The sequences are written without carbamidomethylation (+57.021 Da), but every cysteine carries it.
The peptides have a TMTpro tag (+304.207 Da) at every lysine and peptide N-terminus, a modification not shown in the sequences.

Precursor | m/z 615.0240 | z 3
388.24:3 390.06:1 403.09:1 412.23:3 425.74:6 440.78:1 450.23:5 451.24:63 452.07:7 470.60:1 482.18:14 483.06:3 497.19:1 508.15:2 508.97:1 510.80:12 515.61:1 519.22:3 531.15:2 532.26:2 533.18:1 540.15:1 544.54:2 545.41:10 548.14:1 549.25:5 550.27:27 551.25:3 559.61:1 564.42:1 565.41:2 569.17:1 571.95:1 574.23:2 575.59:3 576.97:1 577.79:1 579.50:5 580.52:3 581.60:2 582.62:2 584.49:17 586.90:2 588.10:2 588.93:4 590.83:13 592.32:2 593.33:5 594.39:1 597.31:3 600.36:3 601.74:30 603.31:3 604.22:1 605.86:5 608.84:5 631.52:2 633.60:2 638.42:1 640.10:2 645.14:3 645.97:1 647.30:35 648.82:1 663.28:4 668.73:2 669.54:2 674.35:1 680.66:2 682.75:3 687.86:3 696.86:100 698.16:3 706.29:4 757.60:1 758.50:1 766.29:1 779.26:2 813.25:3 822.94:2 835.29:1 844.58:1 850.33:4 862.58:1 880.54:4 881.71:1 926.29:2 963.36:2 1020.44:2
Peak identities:
* 451.24 = y(1)
* 880.54 = y(5)
* 850.33 = b(7)
* 425.74 = b(7) 2+
* 963.36 = b(8)
* 482.18 = b(8) 2+
* 510.80 = b(9) 2+
* 590.83 = b(10) 2+
* 696.86 = b(12) 2+
* 550.27 = y(2) or b(3)
* 647.30 = y(10) 2+ or b(11) 2+
* 452.07 = y(1) isotope
* 881.71 = y(5) isotope
Putative peptide: TSGGTAALGCLVK
ID confidence: 0.99
Modified residues: only the fixed ones; Molecular formula: C67[13C]14H141N17[15N]4O24S; Calculated mass: 1842.0530 Da; Precursor error: -1.5 ppm; Share of listed intensity explained: 57%; Bonds covered: 5 of 12; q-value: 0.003; Precursor neutral mass: 1842.050 Da

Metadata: Species of origin: Homo sapiens. The digest was prepared with trypsin. MS instrument: Orbitrap Fusion Lumos | fragmentation: CID. Low-resolution MS/MS; allow 0.5 m/z on fragment masses.